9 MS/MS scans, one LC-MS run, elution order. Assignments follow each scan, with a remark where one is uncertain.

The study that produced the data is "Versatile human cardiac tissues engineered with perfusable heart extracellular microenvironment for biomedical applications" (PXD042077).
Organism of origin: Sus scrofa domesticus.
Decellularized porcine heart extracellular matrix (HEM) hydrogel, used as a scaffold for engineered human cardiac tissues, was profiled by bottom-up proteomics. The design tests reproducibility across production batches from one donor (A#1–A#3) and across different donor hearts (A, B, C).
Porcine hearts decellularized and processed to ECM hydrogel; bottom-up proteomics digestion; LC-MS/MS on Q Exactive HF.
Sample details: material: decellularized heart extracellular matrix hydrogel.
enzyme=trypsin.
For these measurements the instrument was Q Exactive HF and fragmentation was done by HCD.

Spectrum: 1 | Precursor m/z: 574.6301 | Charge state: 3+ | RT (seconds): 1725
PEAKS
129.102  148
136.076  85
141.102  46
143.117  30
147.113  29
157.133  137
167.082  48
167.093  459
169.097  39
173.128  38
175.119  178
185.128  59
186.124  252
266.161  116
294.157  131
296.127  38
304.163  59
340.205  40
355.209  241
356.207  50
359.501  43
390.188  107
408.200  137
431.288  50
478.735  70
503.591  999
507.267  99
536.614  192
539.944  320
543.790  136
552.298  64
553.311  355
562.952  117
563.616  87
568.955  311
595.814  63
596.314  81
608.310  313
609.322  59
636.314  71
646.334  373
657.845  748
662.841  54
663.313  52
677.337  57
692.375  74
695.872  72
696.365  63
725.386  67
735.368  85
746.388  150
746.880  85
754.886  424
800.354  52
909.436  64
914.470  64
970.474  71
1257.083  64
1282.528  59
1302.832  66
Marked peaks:
175.12,y1 +R
553.31,y5
355.21,y6++ +R
543.79,y9++ +VYD
608.31,y10++ +E
657.85,y11++ +V
754.89,y12++ +H[+57.0215]
503.59,y12+++
536.61,y13+++ +V
408.20,b3 +NVH[+57.0215]
507.27,b4 +V
636.31,b5 +E
677.34,b11++
970.47,y8-NH3
390.19,b3-H2O
186.12,a2
568.96,p-NH3+++
266.16,int(VH[+57.0215]-CO)
294.16,int(VH[+57.0215])
136.08,imm Y
Proposed peptides:
  NVH[+57.0215]VEVYDRPSPPR (confidence 75%)
  something else (confidence 25%)
Precursor neutral mass: 1720.868 Da

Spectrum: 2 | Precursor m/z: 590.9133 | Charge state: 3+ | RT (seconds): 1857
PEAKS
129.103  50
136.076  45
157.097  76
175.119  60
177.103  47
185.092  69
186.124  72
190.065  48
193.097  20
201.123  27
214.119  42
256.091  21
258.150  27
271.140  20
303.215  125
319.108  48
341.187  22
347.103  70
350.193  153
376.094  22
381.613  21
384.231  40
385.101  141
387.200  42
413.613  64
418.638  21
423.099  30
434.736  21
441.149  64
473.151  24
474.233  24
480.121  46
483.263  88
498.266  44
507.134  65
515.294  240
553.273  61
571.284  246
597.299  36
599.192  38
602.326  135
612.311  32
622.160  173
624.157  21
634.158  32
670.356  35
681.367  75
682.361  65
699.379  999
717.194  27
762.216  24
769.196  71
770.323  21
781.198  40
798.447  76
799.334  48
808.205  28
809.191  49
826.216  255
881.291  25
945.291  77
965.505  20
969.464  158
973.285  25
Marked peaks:
303.22,y2 +RK
515.29,y4 +PD
258.15,y4++
602.33,y5 +S
699.38,y6 +P
350.19,y6++
798.45,y7 +V
347.10,b2 +[+57.0215]-C[+57.0215]E
507.13,b3 +C[+57.0215]
622.16,b4 +D
769.20,b5 +M[+15.9949]
826.22,b6 +G
973.29,b7 +F
129.10,y1-H2O
498.27,y4-NH3
681.37,y6-H2O
341.19,y6-H2O++
762.22,b6-CH4SO
808.21,b6-H2O
190.07,a1
319.11,a2
945.29,a7
157.10,int(PS-CO)
185.09,int(PS)
423.10,int(C[+57.0215]DM[+15.9949])
480.12,int(C[+57.0215]DM[+15.9949]G)
553.27,int(PSPDR)
Proposed peptides:
  [+57.0215]-C[+57.0215]EC[+57.0215]DM[+15.9949]GFVPSPDRK (confidence 75%)
  something else (confidence 25%)
Precursor neutral mass: 1769.718 Da

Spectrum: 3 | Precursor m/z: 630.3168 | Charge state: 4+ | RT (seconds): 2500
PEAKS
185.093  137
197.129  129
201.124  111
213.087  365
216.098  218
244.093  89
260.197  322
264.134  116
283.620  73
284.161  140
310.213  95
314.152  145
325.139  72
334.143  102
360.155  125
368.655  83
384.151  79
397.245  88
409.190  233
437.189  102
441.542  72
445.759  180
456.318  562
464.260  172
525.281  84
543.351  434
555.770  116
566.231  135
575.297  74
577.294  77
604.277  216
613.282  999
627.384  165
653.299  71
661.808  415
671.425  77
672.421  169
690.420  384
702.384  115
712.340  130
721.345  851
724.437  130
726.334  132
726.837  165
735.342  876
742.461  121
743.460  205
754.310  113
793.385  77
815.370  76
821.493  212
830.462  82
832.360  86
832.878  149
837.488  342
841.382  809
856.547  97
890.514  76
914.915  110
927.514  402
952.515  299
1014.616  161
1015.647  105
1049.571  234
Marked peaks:
260.20,y2 +LK
456.32,y4 +PV
543.35,y5 +S
690.42,y6 +F
837.49,y7 +F
952.52,y8 +D
1049.57,y9 +P
437.19,b3 +[+27.9949]-HRD
566.23,b4 +E
283.62,b4++
334.14,b5++ +T
754.31,b6 +S
555.77,b9++ +LSR
613.28,b10++ +D
409.19,b10+++
661.81,b11++ +P
441.54,b11+++
735.34,b12++ +F
841.38,b14++ +PD
914.92,b15++ +F
325.14,b5-H2O++
368.66,b6-H2O++
604.28,b10-H2O++
653.30,b11-NH3++
726.33,b12-H2O++
185.09,int(SP)
197.13,int(PV)
201.12,int(SL)
213.09,int(DP)
284.16,int(SPV)
310.21,int(PVL)
360.16,int(DPF)
397.25,int(SPVL)
726.84,b12-H2O++ isotope
Proposed peptides:
  [+27.9949]-HRDETSLSRDPFPDFFSPVLK (confidence 50%)
  something else (confidence 50%)
Precursor neutral mass: 2517.238 Da

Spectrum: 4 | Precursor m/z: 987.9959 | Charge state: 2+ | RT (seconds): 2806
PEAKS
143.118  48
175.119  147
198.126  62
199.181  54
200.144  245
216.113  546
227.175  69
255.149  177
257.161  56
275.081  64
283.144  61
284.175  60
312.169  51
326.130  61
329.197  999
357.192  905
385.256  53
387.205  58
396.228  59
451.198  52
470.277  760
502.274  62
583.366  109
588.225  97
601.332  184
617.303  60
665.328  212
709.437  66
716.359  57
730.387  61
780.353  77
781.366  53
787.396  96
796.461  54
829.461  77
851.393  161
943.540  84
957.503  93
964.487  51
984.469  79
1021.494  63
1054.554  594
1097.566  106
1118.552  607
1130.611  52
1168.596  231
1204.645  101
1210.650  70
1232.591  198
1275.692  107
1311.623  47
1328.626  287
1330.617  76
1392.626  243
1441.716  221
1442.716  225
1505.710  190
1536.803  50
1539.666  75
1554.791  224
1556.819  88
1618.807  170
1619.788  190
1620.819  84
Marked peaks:
175.12,y1 +R
451.20,y3 +M[+15.9949]E
665.33,y5 +TI
780.35,y6 +D
851.39,y7 +A
1021.49,y9 +GL
1118.55,y10 +P
1232.59,y11 +N
1392.63,y12 +C[+57.0215]
1505.71,y13 +L
1618.81,y14 +L
357.19,b2 +[+57.0215]-WL
470.28,b3 +L
583.37,b4 +L
601.33,y5-CH4SO
716.36,y6-CH4SO
787.40,y7-CH4SO
957.50,y9-CH4SO
1054.55,y10-CH4SO
1168.60,y11-CH4SO
1328.63,y12-CH4SO
1441.72,y13-CH4SO
1554.79,y14-CH4SO
216.11,a1
329.20,a2
199.18,int(LL-CO)
227.18,int(LL)
275.08,int(C[+57.0215]N)
387.21,int(LLC[+57.0215])
1442.72,y13-CH4SO isotope
Proposed peptides:
  [+57.0215]-WLLLC[+57.0215]NPGLADTIM[+15.9949]ER (confidence 75%)
  something else (confidence 25%)
Precursor neutral mass: 1973.977 Da

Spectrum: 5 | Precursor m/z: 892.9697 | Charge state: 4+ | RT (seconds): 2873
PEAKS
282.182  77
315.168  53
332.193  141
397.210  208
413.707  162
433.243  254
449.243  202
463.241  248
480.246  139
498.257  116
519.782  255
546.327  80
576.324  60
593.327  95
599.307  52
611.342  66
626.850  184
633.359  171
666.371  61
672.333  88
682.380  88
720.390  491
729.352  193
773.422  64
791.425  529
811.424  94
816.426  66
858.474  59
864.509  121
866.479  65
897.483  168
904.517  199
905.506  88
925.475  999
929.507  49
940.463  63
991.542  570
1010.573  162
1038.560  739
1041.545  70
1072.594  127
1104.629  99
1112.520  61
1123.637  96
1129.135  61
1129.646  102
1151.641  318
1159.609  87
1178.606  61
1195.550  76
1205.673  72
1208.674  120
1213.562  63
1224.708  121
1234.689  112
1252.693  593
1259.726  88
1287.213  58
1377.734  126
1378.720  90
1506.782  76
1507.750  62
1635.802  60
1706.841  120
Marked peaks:
332.19,y3 +NAK
433.24,y4 +T
546.33,y5 +I
633.36,y6 +S
720.39,y7 +S
791.43,y8 +A
904.52,y9 +L
991.54,y10 +S
1104.63,y11 +I
1205.67,y12 +T
1377.73,y14 +GD
1506.78,y15 +E
1635.80,y16 +E
1706.84,y17 +A
672.33,b5
729.35,b6 +G
413.71,b7++ +P
925.48,b8 +V
463.24,b8++
1038.56,b9 +I
519.78,b9++
1151.64,b10 +L
576.32,b10++
1252.69,b11 +T
626.85,b11++
315.17,y3-NH3
773.42,y8-H2O
1234.69,b11-H2O
666.37,b12-H2O++
897.48,a8
282.18,int(PLA)
397.21,int(PLAD)
498.26,int(PLADT)
611.34,int(PLADTI)
Proposed peptides:
  [+57.0215]-SLREEGPVILTPLADTIAEEGDTISLASSITNAK (confidence 65%)
  something else (confidence 35%)
Precursor neutral mass: 3567.850 Da

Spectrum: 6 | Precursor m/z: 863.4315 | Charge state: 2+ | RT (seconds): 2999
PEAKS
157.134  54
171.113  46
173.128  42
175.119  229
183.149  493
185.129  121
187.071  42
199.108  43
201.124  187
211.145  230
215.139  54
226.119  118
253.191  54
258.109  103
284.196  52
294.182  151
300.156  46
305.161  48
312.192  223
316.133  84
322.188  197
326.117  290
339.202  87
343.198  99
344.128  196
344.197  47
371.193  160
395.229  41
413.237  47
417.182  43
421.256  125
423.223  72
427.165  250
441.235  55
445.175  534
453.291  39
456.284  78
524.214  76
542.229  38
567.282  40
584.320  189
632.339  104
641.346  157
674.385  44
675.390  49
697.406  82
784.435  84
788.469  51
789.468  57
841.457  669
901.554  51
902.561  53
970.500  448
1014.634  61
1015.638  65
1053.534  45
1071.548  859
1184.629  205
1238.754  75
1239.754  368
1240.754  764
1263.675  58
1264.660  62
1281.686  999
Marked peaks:
175.12,y1 +R
322.19,y2 +F
421.26,y3 +V
584.32,y4 +Y
697.41,y5 +L
784.44,y6 +S
841.46,y7 +G
970.50,y8 +E
1071.55,y9 +T
1184.63,y10 +L
1281.69,y11 +P
641.35,y11++
344.13,b3 +C[+39.9949]TV
445.18,b4 +T
542.23,b5 +P
305.16,y2-NH3
1053.53,y9-H2O
1263.68,y11-H2O
1264.66,y11-NH3
632.34,y11-H2O++
326.12,b3-H2O
427.17,b4-H2O
524.21,b5-H2O
316.13,a3
417.18,a4
171.11,int(TP-CO)
173.13,int(TV-CO)
183.15,int(PL-CO)
187.07,int(EG)
199.11,int(TP)
201.12,int(TV)
211.15,int(PL)
215.14,int(LT)
294.18,int(TPL-H2O)
312.19,int(TPL)
413.24,int(TPLT)
441.24,int(PLTE)
Proposed peptides:
  C[+39.9949]TVTPLTEGSLYVFR (confidence 70%)
  something else (confidence 30%)
Precursor neutral mass: 1724.848 Da

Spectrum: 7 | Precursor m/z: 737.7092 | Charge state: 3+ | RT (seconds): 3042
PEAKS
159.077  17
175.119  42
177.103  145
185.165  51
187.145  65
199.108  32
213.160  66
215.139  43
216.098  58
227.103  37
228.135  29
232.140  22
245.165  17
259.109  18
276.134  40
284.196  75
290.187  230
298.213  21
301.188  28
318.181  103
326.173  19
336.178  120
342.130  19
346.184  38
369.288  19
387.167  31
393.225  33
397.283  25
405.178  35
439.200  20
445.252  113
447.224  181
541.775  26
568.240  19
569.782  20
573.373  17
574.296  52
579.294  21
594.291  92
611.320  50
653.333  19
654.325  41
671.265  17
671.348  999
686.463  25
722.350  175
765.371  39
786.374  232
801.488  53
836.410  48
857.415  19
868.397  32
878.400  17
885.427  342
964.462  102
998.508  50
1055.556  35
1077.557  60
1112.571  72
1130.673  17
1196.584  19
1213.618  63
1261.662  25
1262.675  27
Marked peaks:
175.12,y1 +R
232.14,y2 +G
346.18,y3 +N
445.25,y4 +V
574.30,y5 +E
671.35,y6 +P
336.18,y6++
786.37,y7 +D
1055.56,y10 +GLV
1112.57,y11 +G
1213.62,y12 +T
318.18,b2 +[+57.0215]-FL
447.22,b3 +E
594.29,b4 +F
722.35,b5 +Q
998.51,b7 +YL
653.33,y6-H2O
654.33,y6-NH3
868.40,b6-NH3
177.10,a1
290.19,a2
159.08,int(TG)
185.17,int(LV-CO)
187.15,int(LT-CO)
199.11,int(PE-CO)
213.16,int(LV)
215.14,int(LT)
216.10,int(TGG)
227.10,int(PE)
228.14,int(GGL)
276.13,int(FQ)
326.17,int(PEV)
342.13,int(DPE)
387.17,int(EFQ-H2O)
405.18,int(EFQ)
439.20,int(FQY)
568.24,int(EFQY)
Proposed peptides:
  [+57.0215]-FLEFQYLTGGLVDPEVNGR (confidence 75%)
  something else (confidence 25%)
Precursor neutral mass: 2210.106 Da

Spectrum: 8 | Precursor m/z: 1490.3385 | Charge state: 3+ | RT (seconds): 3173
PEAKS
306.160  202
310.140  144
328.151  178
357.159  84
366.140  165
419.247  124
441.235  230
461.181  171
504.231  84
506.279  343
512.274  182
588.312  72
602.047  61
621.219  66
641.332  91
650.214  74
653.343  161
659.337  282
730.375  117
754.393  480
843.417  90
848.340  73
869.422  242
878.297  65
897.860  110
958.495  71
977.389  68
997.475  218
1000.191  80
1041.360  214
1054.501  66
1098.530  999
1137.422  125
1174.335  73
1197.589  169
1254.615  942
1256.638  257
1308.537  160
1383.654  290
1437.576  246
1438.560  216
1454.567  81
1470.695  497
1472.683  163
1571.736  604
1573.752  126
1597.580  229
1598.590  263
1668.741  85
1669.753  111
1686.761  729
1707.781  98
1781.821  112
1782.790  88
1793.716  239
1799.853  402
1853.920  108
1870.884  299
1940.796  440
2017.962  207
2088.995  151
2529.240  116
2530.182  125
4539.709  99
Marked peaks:
306.16,y2 +MR
419.25,y3 +L
506.28,y4 +S
653.34,y5 +F
754.39,y6 +T
869.42,y7 +D
997.48,y8 +Q
1098.53,y9 +T
1197.59,y10 +V
1254.62,y11 +G
1383.65,y12 +E
1470.70,y13 +S
1571.74,y14 +T
1686.76,y15 +D
1799.85,y16 +L
1870.88,y17 +A
2017.96,y18 +F
2089.00,y19 +A
2529.24,y23
461.18,b3 +[+57.0215]-DKC[+57.0215]
878.30,b6 +PC[+57.0215]C[+57.0215]
1041.36,b7 +Y
1308.54,b10 +GPL
1437.58,b11 +E
1597.58,b12 +C[+57.0215]
1793.72,b14 +PV
1940.80,b15 +F
1668.74,y15-H2O
1669.75,y15-NH3
1781.82,y16-H2O
310.14,int(PTE-H2O)
328.15,int(PTE)
357.16,int(C[+57.0215]PV)
441.24,int(PTEL)
504.23,int(C[+57.0215]PVF)
512.27,int(PTELA)
659.34,int(PTELAF)
1598.59,b12 isotope
Proposed peptides:
  [+57.0215]-DKC[+57.0215]PC[+57.0215]C[+57.0215]YGPLEC[+57.0215]PVFPTELAFALDTSEGVTQDTFSLMR (confidence 30%)
  DK[+57.0215]C[+57.0215]PC[+57.0215]C[+57.0215]YGPLEC[+57.0215]PVFPTELAFALDTSEGVTQDTFSLMR (confidence 30%)
  D[+57.0215]KC[+57.0215]PC[+57.0215]C[+57.0215]YGPLEC[+57.0215]PVFPTELAFALDTSEGVTQDTFSLMR (confidence 10%)
  something else (confidence 30%)
Localization is not certain.
Precursor neutral mass: 4467.994 Da

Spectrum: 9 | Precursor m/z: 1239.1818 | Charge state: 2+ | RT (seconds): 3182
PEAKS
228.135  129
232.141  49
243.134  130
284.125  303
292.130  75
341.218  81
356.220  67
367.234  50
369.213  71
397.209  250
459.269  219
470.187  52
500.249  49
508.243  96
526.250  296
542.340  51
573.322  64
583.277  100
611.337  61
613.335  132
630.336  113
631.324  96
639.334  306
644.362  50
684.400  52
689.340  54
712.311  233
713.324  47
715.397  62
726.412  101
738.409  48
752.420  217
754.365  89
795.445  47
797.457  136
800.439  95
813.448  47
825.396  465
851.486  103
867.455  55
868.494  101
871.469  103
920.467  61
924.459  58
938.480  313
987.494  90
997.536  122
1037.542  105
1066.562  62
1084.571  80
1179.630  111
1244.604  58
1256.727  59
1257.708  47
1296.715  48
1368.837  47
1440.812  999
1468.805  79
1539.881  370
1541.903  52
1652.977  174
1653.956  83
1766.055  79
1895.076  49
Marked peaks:
573.32,y5
644.36,y6 +A
715.40,y7 +A
1256.73,y12
1440.81,y14 +PS
1539.88,y15 +V
1652.98,y16 +I
1766.06,y17 +L
1895.08,y18 +E
284.13,b3 +ADP
470.19,b5 +GE
583.28,b6 +L
712.31,b7 +E
825.40,b8 +L
938.48,b9 +I
1037.54,b10 +V
920.47,b9-H2O
243.13,int(EL)
356.22,int(LEL)
397.21,int(PGEL)
500.25,int(PSPAF)
526.25,int(PGELE)
613.34,int(PSPAFI)
639.33,int(PGELEL)
Proposed peptides:
  ADPGELELIVPSPAFILAAESLPK (confidence 90%)
Error: +1.0 ppm
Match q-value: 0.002
Precursor neutral mass: 2476.349 Da